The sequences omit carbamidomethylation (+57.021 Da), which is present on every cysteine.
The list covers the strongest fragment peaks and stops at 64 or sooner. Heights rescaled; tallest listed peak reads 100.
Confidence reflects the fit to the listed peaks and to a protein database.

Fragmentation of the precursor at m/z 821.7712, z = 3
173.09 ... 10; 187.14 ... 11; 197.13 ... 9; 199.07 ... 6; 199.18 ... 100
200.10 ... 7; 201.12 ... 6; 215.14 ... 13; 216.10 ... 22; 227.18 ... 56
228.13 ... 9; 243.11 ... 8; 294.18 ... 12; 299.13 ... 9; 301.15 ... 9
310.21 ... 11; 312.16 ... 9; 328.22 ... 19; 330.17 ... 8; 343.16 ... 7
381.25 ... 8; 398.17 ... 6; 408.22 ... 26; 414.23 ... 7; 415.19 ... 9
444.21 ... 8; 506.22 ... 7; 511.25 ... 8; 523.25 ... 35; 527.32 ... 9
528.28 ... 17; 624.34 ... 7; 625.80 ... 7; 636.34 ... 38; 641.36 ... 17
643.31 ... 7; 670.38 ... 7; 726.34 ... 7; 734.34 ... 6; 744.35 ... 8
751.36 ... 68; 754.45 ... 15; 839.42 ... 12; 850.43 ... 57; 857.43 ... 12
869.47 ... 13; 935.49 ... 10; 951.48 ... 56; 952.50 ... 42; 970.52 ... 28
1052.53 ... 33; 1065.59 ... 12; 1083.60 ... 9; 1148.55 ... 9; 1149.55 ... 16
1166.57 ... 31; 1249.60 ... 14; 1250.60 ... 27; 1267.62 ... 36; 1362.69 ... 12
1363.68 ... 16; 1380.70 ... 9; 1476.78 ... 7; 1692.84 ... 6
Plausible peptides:
#1 IITAQNIDTLLTNTTVDIDNFK [high, 99%]
PTMs: none; Precursor mass error: +0.5 ppm; Intensity explained: 86%; Bonds covered: 18 of 21; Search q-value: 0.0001; Protein match: UDP-glucose:glycoprotein glucosyltransferase, putative (EHI_015280, C4M0W6); Residues: 841-862; Observed mass: 2462.292 Da; Residues the ladder does not order: A4-Q5, F21-K22
What each peak is:
173.09 ... 10 [int TA]; 187.14 ... 11 [int IT-CO]; 197.13 ... 9 [int IT-H2O]; 199.07 ... 6 [?]; 199.18 ... 100 [a2]
200.10 ... 7 [int AQ]; 201.12 ... 6 [int TV]; 215.14 ... 13 [int IT]; 216.10 ... 22 [int TN]; 227.18 ... 56 [b2]
228.13 ... 9 [int NI]; 243.11 ... 8 [int QN]; 294.18 ... 12 [y2]; 299.13 ... 9 [?]; 301.15 ... 9 [int TAQ]
310.21 ... 11 [b3-H2O]; 312.16 ... 9 [int IDT-H2O]; 328.22 ... 19 [b3]; 330.17 ... 8 [int IDT]; 343.16 ... 7 [int NID]
381.25 ... 8 [b4-H2O]; 398.17 ... 6 [?]; 408.22 ... 26 [y3]; 414.23 ... 7 [int ITAQ]; 415.19 ... 9 [int TAQN]
444.21 ... 8 [int NIDT]; 506.22 ... 7 [y4-NH3]; 511.25 ... 8 [?]; 523.25 ... 35 [y4]; 527.32 ... 9 [b5]
528.28 ... 17 [?]; 624.34 ... 7 [b6-NH3]; 625.80 ... 7 [y11-NH3++]; 636.34 ... 38 [y5]; 641.36 ... 17 [b6]
643.31 ... 7 [?]; 670.38 ... 7 [?]; 726.34 ... 7 [?]; 734.34 ... 6 [y6-NH3]; 744.35 ... 8 [?]
751.36 ... 68 [y6]; 754.45 ... 15 [b7]; 839.42 ... 12 [?]; 850.43 ... 57 [y7]; 857.43 ... 12 [?]
869.47 ... 13 [b8]; 935.49 ... 10 [?]; 951.48 ... 56 [y8]; 952.50 ... 42 [?]; 970.52 ... 28 [b9]
1052.53 ... 33 [y9]; 1065.59 ... 12 [b10-H2O]; 1083.60 ... 9 [b10]; 1148.55 ... 9 [y10-H2O]; 1149.55 ... 16 [y10-NH3]
1166.57 ... 31 [y10]; 1249.60 ... 14 [y11-H2O]; 1250.60 ... 27 [y11-NH3]; 1267.62 ... 36 [y11]; 1362.69 ... 12 [y12-H2O]
1363.68 ... 16 [y12-NH3]; 1380.70 ... 9 [y12]; 1476.78 ... 7 [?]; 1692.84 ... 6 [y15-NH3]

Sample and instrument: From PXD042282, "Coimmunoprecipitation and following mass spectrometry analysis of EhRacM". Sample from Entamoeba histolytica HM-1:IMSS. Sample details: strain: HM-1:IMSS; material: trophozoites; genotype: empty vector (pEhEx-HA mock); treatment: DSP crosslinking; medium: BIS medium; extract: anti-HA co-immunoprecipitation eluate. Cleavage enzyme: trypsin. Mass spectrometer used: Orbitrap Fusion Lumos.